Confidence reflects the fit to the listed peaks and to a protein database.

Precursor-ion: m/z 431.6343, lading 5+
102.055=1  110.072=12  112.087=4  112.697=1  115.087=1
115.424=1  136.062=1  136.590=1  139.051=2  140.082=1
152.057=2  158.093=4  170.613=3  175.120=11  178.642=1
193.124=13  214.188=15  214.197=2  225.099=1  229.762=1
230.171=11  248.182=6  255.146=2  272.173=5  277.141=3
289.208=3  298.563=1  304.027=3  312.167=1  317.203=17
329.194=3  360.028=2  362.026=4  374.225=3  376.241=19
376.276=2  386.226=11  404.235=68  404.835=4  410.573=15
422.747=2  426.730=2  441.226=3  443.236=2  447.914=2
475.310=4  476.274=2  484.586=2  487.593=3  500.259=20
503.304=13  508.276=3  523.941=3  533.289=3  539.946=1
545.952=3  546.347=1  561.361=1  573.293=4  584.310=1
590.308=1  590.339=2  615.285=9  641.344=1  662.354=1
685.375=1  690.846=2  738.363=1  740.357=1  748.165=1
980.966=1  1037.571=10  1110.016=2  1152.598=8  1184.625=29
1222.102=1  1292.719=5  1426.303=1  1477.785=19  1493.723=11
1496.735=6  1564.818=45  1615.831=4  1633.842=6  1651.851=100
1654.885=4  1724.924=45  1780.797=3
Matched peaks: 175.120 y1 | 272.173 y2 | 136.590 y2^2 | 329.194 y3 | 443.236 y5 | 500.259 y6 | 615.285 y7 | 1184.625 y10 | 1477.785 y12 | 1564.818 y13 | 1651.851 y14 | 584.310 y15^3 | 317.203 b1 | 404.235 b2 | 503.304 b3 | 590.339 b4 | 1654.885 b11 | 158.093 y1-NH3 | 255.146 y2-NH3 | 312.167 y3-NH3 | 662.354 y11-NH3^2 | 1633.842 y14-H2O | 386.226 b2-H2O | 289.208 a1 | 376.241 a2 | 475.310 a3 | 225.099 int. SH | 685.375 int. PK[TMT6plex]DD | 110.072 imm(H) | 112.087 imm(R-NH3) | 230.171 tag ion
Proposed sequence: [TMT6plex]-SSVSSHRPK[TMT6plex]DDGGGGPR, firm, 99%
Elemental formula: C83[13C]8H150N28[15N]2O30 | Precursor error: +0.4 ppm | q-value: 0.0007 | From protein: Zinc finger protein 318 (ZNF318, Q5VUA4) | Location: 8-24

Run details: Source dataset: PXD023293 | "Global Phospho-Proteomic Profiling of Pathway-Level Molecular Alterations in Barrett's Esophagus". The analysed material came from Homo sapiens. Recorded for this sample: material: esophageal biopsy; multiplexed: Barrett's esophagus, paired adjacent normal and non-Barrett's control biopsies. Proteolysis: trypsin. Analysis was carried out on Q Exactive HF-X. Fragment m/z values are singly charged equivalents where a charge could be assigned, and as recorded otherwise.